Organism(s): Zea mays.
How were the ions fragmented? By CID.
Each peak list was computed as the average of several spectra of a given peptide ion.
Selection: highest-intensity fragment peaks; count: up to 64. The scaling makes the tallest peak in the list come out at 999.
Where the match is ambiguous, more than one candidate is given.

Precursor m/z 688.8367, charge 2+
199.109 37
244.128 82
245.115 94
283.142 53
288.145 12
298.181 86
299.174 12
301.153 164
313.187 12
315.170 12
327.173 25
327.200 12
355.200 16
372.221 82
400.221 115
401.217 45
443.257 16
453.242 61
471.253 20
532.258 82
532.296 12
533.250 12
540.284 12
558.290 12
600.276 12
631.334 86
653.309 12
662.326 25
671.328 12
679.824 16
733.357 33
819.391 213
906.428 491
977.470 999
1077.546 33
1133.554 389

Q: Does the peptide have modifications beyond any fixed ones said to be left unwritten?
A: None.

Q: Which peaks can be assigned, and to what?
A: 245.115 y2, 401.217 y3, 532.258 y4, 631.334 y5, 819.391 y7, 906.428 y8, 977.470 y9, 1133.554 y11, 244.128 b3, 301.153 b4, 400.221 b5, 558.290 b7, 283.142 b4-H2O, 540.284 b7-H2O, 671.328 b8-H2O, 372.221 a5, 288.145 internal MGV, 313.187 internal GVGV, 315.170 internal GVAS, 327.200 internal VGVA

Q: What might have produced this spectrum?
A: SGVGVASMGVMRPE
Match confidence: very high
Also possible: none

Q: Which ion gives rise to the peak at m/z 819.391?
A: m/z 819.391: y7, the last 7 residues (MGVMRPE), charge 1+.

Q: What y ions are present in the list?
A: y2, y3, y4, y5, y7, y8, y9 and y11.

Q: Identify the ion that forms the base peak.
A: m/z 977.470 is identified as y9, representing the last 9 residues (ASMGVMRPE), charge 1+.